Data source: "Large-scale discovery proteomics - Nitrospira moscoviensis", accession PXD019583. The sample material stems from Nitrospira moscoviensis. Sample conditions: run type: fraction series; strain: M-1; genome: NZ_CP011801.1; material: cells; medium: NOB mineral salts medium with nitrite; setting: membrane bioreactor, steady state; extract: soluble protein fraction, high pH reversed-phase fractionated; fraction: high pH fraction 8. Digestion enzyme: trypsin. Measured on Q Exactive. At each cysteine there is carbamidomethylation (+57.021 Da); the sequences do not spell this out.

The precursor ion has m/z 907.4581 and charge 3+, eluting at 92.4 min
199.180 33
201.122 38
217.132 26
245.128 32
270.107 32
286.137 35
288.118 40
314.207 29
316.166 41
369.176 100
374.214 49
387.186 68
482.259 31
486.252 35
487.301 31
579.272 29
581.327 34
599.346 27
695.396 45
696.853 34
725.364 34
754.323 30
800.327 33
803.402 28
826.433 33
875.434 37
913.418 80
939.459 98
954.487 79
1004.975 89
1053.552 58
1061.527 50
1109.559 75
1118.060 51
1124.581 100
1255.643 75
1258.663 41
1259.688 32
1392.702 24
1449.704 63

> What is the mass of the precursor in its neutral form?
2719.352 Da, obtained as 3 × (m/z − 1.00728).

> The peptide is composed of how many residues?
A total of 28 residues.

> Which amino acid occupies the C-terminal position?
Arginine (R).

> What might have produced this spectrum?
VGETVLIMGAGSGVGHMAVQMAHLAGAR
Match confidence: very strong, 99%

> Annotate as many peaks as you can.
{"y4": 374.214, "y5": 487.301, "y7": 695.396, "y8": 826.433, "y9": 954.487, "y10": 1053.552, "y11": 1124.581, "y12": 1255.643, "y13": 1392.702, "y13^2": 696.853, "y14": 1449.704, "y14^2": 725.364, "y16^2": 803.402, "y18^2": 875.434, "y20^2": 939.459, "y21^2": 1004.975, "y22^2": 1061.527, "y23^2": 1118.060, "b3": 286.137, "b4": 387.186, "b5": 486.252, "b6": 599.346, "y23-NH3^2": 1109.559, "b4-H2O": 369.176, "b6-H2O": 581.327, "internal TV": 201.122, "internal GET-H2O": 270.107, "internal GET": 288.118, "internal TVL": 314.207}

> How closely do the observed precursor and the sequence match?
The theoretical value, m/z 907.4646, yields a relative error of -7.2 ppm.

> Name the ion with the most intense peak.
That's b4-H2O at m/z 369.176, in other words the first 4 residues (VGET), charge 1+ after loss of water.

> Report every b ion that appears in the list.
b3, b4, b5 and b6.